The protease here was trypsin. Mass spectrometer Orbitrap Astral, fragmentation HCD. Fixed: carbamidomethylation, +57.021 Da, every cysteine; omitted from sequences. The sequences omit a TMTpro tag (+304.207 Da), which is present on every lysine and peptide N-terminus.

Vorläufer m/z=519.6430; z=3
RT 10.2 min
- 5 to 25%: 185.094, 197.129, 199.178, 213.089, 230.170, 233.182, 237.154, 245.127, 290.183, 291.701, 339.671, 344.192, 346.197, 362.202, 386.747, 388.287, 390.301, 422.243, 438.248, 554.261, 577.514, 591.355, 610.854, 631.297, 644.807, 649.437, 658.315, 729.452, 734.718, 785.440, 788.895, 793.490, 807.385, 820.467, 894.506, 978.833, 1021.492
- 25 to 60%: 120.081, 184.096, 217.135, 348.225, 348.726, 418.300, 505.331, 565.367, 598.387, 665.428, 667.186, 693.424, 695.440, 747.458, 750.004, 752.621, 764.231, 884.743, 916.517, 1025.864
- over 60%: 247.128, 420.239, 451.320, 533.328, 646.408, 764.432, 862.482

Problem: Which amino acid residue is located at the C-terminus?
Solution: It is lysine (K).

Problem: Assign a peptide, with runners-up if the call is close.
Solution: DIITDPFK
How sure: 99%
Not ruled out: n/a

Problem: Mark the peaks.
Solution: 451.32 -> y1, 420.24 -> b1, 533.33 -> b2, 862.48 -> b5, 646.41 -> b3, 695.44 -> y3, 598.39 -> y2, 348.23 -> y3²⁺, 505.33 -> a2, 747.46 -> b4, 120.08 -> imm. F, 729.45 -> b4-H2O